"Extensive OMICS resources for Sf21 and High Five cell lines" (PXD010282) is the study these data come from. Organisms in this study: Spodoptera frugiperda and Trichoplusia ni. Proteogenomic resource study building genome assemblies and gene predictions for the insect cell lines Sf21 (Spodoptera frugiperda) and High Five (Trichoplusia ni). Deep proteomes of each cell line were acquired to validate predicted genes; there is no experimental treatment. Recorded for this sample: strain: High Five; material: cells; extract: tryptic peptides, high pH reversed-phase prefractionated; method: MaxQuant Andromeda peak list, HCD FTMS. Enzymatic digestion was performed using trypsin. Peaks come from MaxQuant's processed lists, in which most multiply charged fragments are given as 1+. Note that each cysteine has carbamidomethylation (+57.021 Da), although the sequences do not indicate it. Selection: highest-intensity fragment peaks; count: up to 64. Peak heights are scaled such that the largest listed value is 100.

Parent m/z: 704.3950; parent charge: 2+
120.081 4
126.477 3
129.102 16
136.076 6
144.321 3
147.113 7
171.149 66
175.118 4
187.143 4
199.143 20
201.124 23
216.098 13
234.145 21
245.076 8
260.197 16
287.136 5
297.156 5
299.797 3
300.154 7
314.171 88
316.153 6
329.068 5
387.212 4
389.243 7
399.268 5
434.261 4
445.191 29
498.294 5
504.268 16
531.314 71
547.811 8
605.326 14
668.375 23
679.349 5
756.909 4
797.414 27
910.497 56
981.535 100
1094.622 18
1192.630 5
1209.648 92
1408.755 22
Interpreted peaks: 981.535 [y9], 1209.648 [y11], 314.171 [b3], 531.314 [y5], 171.149 [a2], 910.497 [y8], 797.414 [y7], 668.375 [y6], 201.124 [internal SI], 234.145 [y2], 199.143 [b2], 1094.622 [y10], 129.102 [y1-H2O], 605.326 [y11++], 547.811 [y10++], 147.113 [y1], 300.154 [internal DIA], 1192.630 [y11-NH3], 498.294 [b5], 434.261 [y4]
Likeliest peptide: VVDIALEHPSISK, 99%
Elemental formula: C63H106N16O20
Share of listed intensity explained: 79%
Bond coverage: 10 of 12
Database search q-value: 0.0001
Neutral mass: 1406.775 Da
Residues whose order the peaks leave open: S10-I11